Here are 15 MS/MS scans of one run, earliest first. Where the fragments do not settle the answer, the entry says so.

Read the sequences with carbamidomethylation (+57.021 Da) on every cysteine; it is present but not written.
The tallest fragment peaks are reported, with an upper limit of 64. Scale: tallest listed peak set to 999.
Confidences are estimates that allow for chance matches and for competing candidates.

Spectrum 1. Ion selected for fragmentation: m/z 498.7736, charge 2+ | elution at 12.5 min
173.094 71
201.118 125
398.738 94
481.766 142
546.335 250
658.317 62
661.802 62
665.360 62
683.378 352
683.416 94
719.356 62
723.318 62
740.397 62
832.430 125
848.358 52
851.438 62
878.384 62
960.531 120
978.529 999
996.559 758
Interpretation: no confident match

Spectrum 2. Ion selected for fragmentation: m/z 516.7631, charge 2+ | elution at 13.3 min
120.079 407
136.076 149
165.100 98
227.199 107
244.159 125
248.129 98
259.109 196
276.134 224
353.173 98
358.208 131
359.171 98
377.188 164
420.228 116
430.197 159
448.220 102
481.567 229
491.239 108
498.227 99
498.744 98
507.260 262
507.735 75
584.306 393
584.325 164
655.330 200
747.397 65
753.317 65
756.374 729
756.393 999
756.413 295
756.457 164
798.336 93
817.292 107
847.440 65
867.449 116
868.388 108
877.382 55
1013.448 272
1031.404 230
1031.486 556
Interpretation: unassigned

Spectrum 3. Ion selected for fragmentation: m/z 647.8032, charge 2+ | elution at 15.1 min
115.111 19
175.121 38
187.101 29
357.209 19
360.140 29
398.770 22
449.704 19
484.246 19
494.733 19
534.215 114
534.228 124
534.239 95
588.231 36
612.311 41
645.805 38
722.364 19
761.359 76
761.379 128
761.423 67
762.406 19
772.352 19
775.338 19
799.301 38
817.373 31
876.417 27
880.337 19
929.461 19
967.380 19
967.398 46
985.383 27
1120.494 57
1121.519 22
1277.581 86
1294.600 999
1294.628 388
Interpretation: RFDDPSVTSDR - 0.70
Assigned peaks:
  175.121 y1 +R
  761.379 y7
  876.417 y8 +D
  534.228 b4
  817.373 b7 +PSV
  1120.494 b10 +TSD
  1294.600 precursor

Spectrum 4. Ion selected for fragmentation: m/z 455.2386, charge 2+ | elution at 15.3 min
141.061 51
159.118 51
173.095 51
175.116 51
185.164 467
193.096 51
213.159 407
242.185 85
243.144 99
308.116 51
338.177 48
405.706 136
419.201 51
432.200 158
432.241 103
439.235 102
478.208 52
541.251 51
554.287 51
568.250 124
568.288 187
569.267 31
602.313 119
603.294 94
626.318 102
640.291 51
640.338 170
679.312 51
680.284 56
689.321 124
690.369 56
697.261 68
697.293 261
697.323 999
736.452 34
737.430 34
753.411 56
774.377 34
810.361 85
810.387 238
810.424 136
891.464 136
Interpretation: VLEETYR - 0.70
Assigned peaks:
  175.116 y1 +R
  338.177 y2 +Y
  439.235 y3 +T
  697.323 y5 +EE
  810.387 y6 +L
  405.706 y6 2+
  213.159 b2 +VL
  679.312 y5-H2O
  680.284 y5-NH3
  554.287 b5-H2O
  185.164 a2

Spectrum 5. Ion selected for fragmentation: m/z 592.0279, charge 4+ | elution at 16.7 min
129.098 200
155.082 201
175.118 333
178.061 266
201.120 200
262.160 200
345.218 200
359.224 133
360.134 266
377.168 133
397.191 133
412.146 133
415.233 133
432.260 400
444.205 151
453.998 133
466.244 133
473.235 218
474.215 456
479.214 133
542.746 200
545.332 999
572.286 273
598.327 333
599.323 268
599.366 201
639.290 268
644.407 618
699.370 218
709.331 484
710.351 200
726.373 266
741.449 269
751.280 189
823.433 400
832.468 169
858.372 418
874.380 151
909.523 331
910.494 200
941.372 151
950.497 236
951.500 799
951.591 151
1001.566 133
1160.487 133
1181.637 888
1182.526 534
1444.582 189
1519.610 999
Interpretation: unassigned

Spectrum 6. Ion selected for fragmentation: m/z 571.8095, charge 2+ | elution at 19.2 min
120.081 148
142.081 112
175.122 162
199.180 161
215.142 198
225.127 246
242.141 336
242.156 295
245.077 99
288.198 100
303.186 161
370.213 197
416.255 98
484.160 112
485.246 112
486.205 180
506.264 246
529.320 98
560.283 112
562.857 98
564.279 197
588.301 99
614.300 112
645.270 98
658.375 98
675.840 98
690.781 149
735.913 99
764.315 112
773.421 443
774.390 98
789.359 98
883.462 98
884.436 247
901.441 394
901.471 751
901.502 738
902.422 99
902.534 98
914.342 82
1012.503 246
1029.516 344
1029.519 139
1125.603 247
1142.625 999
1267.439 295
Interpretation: IQQDELLQR - 0.90
Modifications: none
Formula: C48H83N15O17
Monoisotopic mass: 1141.6091 Da
Order taken from the database: D4-L6, L7-Q8
Assigned peaks:
  175.122 y1 +R
  416.255 y3 +LQ
  773.421 y6 +DEL
  901.471 y7 +Q
  1029.519 y8 +Q
  370.213 b3 +IQQ
  883.462 y7-H2O
  884.436 y7-NH3
  1012.503 y8-NH3
  506.264 y8-H2O 2+
  225.127 b2-NH3
  1142.625 precursor

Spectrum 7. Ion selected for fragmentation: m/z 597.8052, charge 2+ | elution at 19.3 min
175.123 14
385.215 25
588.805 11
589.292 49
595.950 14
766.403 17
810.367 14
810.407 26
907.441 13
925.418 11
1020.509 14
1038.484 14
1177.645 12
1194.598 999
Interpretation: RIDNFCTLR - 0.90
Modifications: only the fixed ones
Formula: C50H83N17O15S
Monoisotopic mass: 1193.5975 Da
Order taken from the database: N4-L8
Assigned peaks:
  810.407 y6
  925.418 y7 +D
  1038.484 y8 +I
  385.215 b3 +RID
  1020.509 b8
  588.805 precursor-H2O 2+
  589.292 precursor-NH3 2+
  1194.598 precursor

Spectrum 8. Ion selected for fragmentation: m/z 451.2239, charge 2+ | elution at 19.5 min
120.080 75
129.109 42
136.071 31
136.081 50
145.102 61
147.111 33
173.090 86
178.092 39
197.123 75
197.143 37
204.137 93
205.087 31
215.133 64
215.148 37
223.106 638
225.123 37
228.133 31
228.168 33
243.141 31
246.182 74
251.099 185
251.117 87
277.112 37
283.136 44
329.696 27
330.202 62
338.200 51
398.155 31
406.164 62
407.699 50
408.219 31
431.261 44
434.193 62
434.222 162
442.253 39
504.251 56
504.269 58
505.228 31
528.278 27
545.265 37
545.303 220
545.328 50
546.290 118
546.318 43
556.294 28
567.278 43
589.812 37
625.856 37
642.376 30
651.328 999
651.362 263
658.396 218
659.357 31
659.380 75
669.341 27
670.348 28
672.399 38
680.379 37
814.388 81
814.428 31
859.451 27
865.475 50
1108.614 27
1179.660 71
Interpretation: SYFEEVK - 0.45
Assigned peaks:
  147.111 y1 +K
  246.182 y2 +V
  504.269 y4 +EE
  651.328 y5 +F
  814.388 y6 +Y
  407.699 y6 2+
  251.099 b2 +SY
  228.168 y2-H2O
  223.106 a2
  505.228 int FEEV
  120.080 immonium F

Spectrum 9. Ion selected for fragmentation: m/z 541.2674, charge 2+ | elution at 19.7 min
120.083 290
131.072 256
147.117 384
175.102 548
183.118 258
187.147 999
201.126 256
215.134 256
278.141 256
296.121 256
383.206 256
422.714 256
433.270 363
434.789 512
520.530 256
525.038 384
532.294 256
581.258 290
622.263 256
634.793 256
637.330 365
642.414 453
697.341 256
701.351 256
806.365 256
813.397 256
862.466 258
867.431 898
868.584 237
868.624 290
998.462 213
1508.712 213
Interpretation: none found

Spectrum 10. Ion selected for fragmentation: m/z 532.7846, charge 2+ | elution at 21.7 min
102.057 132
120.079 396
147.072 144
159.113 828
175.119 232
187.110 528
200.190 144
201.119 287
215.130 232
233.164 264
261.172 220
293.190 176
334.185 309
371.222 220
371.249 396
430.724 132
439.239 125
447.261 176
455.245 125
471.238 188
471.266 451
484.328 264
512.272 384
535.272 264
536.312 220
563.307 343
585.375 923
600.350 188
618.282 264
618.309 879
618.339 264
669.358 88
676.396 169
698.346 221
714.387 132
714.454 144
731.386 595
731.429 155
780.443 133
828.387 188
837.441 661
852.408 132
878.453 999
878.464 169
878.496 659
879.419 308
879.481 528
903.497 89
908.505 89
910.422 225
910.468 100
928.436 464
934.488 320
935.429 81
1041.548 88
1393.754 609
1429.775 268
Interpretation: unassigned

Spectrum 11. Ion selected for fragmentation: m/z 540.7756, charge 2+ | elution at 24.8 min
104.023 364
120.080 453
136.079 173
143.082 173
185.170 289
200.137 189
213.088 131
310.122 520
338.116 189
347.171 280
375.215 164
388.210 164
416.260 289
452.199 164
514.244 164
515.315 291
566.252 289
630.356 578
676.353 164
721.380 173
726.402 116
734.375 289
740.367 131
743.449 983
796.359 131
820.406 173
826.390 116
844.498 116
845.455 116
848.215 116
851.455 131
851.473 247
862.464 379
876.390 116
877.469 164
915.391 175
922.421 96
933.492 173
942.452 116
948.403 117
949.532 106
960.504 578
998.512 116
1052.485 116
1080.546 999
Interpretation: none found

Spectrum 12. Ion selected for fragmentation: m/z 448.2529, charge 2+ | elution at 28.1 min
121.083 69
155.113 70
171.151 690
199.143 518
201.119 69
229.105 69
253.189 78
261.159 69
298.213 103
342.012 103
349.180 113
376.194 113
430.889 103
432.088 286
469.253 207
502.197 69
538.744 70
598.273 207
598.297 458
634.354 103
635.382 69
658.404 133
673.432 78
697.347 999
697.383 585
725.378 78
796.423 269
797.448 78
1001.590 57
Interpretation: VVVEFFR - 0.70
Assigned peaks:
  469.253 y3 +FFR
  598.297 y4 +E
  349.180 y5 2+ +V
  796.423 y6 +V
  199.143 b2 +VV
  298.213 b3 +V
  171.151 a2

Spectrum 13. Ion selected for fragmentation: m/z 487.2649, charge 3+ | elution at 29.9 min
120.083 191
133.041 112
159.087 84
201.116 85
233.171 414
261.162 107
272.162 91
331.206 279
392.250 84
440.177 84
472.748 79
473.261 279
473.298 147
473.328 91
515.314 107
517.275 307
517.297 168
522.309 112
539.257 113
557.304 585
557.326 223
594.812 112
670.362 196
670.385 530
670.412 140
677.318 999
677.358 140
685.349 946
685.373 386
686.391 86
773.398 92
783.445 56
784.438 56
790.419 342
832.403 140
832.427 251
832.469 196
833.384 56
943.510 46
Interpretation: RTGIEILCWGVR - 0.90
Modifications: only the fixed ones
Formula: C64H106N20O17S
Monoisotopic mass: 1458.7766 Da
Order taken from the database: R1-E5, G10-R12
Assigned peaks:
  331.206 y3 +GVR
  517.297 y4 +W
  677.318 y5 +C
  557.304 b5
  670.385 b6 +I
  943.510 b8 +LC
  272.162 int TGI
  133.041 immonium C(cam)

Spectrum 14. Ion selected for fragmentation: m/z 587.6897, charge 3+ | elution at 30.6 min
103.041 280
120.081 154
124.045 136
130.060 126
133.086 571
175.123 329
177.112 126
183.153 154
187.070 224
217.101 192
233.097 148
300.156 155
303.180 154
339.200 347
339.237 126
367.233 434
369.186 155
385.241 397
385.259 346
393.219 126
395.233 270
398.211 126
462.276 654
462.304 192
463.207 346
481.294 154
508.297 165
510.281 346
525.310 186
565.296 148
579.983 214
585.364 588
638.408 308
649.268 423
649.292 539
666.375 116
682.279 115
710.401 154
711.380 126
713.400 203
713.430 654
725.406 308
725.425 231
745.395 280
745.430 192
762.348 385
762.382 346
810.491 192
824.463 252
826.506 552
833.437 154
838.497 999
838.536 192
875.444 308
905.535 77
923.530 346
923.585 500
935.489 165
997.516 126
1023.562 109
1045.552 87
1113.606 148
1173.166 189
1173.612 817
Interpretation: SLKPIEGIPLQSIPLR - 0.90
Modifications: none
Formula: C81H141N21O22
Monoisotopic mass: 1760.0560 Da
Order taken from the database: S1-G7, S12-I13, P14-R16
Assigned peaks:
  385.259 y3 +PLR
  585.364 y5 +SI
  713.430 y6 +Q
  826.506 y7 +L
  923.585 y8 +P
  725.425 b7
  838.497 b8 +I
  300.156 int IEG
  339.200 int PLQ
  339.237 int LKP

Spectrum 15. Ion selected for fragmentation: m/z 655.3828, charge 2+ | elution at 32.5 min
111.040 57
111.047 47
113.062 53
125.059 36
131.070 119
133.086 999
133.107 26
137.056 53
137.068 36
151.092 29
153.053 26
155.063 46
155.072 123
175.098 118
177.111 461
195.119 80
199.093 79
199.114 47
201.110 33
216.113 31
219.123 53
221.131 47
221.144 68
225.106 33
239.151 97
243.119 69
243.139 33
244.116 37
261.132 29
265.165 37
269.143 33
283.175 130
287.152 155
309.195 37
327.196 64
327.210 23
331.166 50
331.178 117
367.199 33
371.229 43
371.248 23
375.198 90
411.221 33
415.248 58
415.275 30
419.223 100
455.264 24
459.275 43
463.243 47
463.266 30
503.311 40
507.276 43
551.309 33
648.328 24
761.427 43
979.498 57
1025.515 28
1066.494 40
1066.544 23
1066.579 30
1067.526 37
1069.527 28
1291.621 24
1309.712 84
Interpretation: unknown

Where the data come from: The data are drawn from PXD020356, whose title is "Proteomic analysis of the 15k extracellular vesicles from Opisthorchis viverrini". Taxon: Opisthorchis viverrini. Experimental condition: material: extracellular vesicles pelleting at 15,000 g (microvesicles); extract: EV cargo (luminal) proteins. Proteolytic enzyme: trypsin. Instrument for these spectra: TripleTOF 6600.